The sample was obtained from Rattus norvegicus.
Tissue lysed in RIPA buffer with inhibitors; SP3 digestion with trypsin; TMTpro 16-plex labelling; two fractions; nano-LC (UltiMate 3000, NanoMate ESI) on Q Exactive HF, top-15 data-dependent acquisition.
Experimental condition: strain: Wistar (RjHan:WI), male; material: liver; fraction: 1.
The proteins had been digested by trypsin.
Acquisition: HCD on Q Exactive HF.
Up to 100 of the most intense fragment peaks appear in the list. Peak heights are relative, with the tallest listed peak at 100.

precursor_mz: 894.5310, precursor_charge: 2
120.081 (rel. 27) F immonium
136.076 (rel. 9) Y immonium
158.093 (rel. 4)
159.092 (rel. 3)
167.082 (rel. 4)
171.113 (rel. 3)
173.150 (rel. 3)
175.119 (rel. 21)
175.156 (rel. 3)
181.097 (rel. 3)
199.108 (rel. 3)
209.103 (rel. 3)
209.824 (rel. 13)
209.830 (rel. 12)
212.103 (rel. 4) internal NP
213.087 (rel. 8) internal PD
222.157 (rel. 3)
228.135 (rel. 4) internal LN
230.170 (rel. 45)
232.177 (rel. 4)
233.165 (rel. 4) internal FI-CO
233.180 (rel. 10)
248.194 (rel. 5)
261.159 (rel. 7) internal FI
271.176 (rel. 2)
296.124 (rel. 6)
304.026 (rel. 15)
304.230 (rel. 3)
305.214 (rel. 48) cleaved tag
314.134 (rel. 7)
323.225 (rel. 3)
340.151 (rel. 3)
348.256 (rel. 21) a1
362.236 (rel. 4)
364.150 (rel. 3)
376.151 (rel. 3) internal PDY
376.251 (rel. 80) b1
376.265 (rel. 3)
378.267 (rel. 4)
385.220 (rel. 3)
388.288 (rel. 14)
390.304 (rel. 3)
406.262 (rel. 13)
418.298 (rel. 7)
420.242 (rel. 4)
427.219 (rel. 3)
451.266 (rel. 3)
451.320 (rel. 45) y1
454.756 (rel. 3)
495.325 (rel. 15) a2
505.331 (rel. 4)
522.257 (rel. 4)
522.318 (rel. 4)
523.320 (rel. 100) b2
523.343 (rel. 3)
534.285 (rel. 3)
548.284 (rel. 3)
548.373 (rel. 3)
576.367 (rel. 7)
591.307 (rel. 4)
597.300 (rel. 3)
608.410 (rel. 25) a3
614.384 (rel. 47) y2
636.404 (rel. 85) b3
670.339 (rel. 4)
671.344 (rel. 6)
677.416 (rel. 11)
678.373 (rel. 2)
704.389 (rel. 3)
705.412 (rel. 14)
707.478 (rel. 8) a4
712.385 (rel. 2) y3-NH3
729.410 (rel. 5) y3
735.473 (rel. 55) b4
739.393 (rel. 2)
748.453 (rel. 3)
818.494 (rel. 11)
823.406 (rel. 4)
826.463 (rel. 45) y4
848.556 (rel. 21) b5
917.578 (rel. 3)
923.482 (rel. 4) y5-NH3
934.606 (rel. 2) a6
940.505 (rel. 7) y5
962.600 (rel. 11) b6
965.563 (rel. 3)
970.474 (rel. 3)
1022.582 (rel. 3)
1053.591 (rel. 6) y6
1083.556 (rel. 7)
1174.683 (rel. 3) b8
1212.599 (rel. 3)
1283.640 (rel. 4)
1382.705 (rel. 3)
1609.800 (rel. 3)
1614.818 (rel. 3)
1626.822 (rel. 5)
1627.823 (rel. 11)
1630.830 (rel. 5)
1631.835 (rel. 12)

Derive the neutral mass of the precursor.
1787.047 Da, calculated as (m/z − 1.00728) × 2.

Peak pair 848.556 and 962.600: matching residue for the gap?
The spacing comes out at 114.044. That corresponds to asparagine (N), residue mass 114.043.

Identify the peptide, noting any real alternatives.
[TMTpro]-AFIVLNPDYK[TMTpro]
Estimated confidence: high
Probable co-eluting peptide: [TMTpro]-TVAEIFGNSNYLR [z=2] - y1 175.119, y3 451.266, b2 505.331, b3 576.367, b4 705.412, b5 818.494, y7 823.406, b6 965.563, y8 970.474, b7 1022.582, y9 1083.556, y10 1212.599, y11 1283.640, y12 1382.705